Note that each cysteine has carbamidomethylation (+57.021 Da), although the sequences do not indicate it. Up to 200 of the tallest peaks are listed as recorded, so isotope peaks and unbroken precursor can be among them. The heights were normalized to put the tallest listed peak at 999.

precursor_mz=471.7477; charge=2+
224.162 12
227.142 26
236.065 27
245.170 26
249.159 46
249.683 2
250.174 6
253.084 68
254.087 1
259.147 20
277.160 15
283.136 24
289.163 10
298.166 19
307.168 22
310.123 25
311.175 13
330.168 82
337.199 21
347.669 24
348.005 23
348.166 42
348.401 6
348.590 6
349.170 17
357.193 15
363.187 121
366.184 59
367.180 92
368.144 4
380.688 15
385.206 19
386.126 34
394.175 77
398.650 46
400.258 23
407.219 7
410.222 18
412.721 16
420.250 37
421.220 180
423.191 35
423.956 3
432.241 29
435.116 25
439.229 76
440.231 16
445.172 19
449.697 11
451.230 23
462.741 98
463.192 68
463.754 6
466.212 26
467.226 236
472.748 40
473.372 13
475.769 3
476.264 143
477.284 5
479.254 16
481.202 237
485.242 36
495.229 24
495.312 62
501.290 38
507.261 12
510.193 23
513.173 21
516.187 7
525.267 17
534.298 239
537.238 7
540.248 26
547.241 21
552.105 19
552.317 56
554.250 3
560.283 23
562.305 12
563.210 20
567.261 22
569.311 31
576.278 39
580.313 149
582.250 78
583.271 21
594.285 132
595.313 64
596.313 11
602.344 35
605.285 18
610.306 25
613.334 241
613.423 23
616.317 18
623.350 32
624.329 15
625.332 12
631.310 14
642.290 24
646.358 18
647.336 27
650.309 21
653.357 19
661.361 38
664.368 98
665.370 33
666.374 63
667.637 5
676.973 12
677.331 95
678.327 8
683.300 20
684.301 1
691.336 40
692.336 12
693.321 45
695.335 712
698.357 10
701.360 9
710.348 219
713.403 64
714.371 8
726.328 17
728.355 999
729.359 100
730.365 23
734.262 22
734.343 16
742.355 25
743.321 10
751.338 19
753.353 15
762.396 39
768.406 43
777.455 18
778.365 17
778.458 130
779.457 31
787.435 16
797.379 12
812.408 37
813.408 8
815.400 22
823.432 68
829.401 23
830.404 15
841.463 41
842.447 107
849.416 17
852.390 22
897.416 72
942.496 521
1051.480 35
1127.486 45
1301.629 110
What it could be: {"TLDHLDTK": "99%"}
Calculated monoisotopic mass: 941.4818 Da
Cleavages seen: 6 of 7
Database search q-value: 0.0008
Protein match: Membrane protein YfhO (Fjoh_2424, A5FH64)
Species: Flavobacterium johnsoniae
Neutral mass: 941.481 Da
Peak labels: {"298.166": "y5-H2O 2+", "307.168": "y5 2+", "330.168": "b3", "348.166": "b6 2+", "363.187": "y3", "421.220": "y7 2+", "439.229": "a4", "440.231": "a4 isotope", "462.741": "p-H2O 2+", "467.226": "b4", "476.264": "y4", "481.202": "internal-DHLD", "552.317": "a5", "562.305": "b5-H2O", "580.313": "b5", "595.313": "y5-H2O", "596.313": "y5-H2O isotope", "613.334": "y5", "677.331": "b6-H2O", "695.335": "b6", "710.348": "y6-H2O", "728.355": "y6", "729.359": "y6 isotope", "730.365": "y6 2nd isotope", "778.365": "b7-H2O", "823.432": "y7-H2O"}

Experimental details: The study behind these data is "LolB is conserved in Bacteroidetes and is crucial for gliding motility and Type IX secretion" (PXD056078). Sample from Flavobacterium johnsoniae. Peptides were generated by digestion with trypsin. The peptides were measured on timsTOF Pro.